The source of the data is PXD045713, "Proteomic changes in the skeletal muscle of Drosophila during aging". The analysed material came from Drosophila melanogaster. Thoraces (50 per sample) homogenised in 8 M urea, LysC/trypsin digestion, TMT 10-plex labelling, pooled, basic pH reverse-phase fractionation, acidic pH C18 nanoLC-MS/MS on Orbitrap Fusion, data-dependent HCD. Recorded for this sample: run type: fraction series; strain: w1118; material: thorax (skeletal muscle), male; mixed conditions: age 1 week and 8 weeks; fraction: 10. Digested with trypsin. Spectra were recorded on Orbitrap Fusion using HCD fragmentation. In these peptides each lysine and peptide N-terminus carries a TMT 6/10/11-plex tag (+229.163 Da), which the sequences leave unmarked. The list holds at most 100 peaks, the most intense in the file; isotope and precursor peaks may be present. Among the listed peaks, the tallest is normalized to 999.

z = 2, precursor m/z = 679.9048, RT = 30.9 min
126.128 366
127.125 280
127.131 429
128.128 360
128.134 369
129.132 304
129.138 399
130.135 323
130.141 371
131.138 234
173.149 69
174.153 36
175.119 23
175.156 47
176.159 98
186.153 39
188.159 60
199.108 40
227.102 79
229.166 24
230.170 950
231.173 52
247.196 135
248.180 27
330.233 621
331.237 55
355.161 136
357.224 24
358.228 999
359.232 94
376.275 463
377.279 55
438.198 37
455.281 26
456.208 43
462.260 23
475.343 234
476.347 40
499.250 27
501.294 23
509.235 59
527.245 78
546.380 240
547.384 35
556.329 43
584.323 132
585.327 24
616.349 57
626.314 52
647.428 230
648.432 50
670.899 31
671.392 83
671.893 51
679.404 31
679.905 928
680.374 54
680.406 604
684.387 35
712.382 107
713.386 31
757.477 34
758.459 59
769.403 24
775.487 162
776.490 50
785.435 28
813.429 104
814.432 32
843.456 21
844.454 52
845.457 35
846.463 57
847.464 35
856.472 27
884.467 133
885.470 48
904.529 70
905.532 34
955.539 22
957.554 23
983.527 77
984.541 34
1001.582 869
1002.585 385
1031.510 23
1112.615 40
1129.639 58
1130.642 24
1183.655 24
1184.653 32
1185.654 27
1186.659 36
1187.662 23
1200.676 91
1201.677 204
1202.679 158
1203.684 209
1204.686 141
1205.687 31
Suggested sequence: QPEQTAVK - 99%
Theoretical neutral mass: 1357.7971 Da
Precursor error: -1.5 ppm
Cleavages seen: 7 of 7
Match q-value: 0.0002
Neutral mass: 1357.795 Da
Assigned peaks: y1 at 376.275, y2 at 475.343, y3 at 546.380, y4 at 647.428, y5 at 775.487, y6 at 904.529, y7 at 1001.582, y7^2+ at 501.294, b1 at 358.228, b2 at 455.281, b3 at 584.323, b4 at 712.382, b5 at 813.429, b6 at 884.467, b7 at 983.527, y5-H2O at 757.477, y5-NH3 at 758.459, a1 at 330.233, a3 at 556.329, a4 at 684.387, a5 at 785.435, a6 at 856.472, a7 at 955.539, parent-H2O^2+ at 670.899, parent-NH3^2+ at 671.392, parent^2+ at 679.905, internal PE-CO at 199.108, internal PE at 227.102, internal PEQ at 355.161, internal PEQT at 456.208, internal PEQTA at 527.245, internal PEQTAV at 626.314, whole tag at 230.170, tag reporter at 126.128, tag reporter at 127.125, tag reporter at 127.131, tag reporter at 128.128, tag reporter at 128.134, tag reporter at 129.132, tag reporter at 129.138, tag reporter at 130.135, tag reporter at 130.141, tag reporter at 131.138, whole tag isotope at 231.173, a1 isotope at 331.237, b1 isotope at 359.232, y1 isotope at 377.279, y2 isotope at 476.347, y3 isotope at 547.384, b3 isotope at 585.327, y4 isotope at 648.432, parent-NH3^2+ isotope at 671.893, parent^2+ isotope at 680.406, b4 isotope at 713.386, y5 isotope at 776.490, b5 isotope at 814.432, b6 isotope at 885.470, y6 isotope at 905.532, y7 isotope at 1002.585